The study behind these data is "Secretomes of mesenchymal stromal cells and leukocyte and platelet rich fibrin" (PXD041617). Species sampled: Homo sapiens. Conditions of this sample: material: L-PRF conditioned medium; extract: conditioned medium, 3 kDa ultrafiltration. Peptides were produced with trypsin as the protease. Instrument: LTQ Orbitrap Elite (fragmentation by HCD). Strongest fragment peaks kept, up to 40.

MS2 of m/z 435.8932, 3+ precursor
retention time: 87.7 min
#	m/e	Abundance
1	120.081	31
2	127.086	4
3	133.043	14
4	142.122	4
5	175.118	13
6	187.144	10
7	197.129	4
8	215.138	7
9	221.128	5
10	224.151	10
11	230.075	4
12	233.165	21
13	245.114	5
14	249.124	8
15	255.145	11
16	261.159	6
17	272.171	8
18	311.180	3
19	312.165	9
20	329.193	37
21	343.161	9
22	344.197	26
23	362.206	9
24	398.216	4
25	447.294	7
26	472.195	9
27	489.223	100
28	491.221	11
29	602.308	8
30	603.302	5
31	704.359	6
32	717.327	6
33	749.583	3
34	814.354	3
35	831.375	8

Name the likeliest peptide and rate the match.
1. LTFINDLC[+57.0215]GPR: very high

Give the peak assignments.
  120.081 imm. F
  133.043 imm. C(cam)
  175.118 y1
  187.144 a2
  197.129 b2-H2O
  215.138 b2
  221.128 int TF-CO
  230.075 int ND
  233.165 int FI-CO
  245.114 y4++
  249.124 int TF
  255.145 y2-NH3
  261.159 int FI
  272.171 y2
  311.180 y3-H2O
  312.165 y3-NH3
  329.193 y3
  343.161 int IND
  344.197 b3-H2O
  362.206 b3
  472.195 y4-NH3
  489.223 y4
  602.308 y5
  704.359 b6
  717.327 y6
  814.354 y7-NH3
  831.375 y7

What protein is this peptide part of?
Extracellular matrix protein 1 (ECM1, Q16610), residues 466 to 476.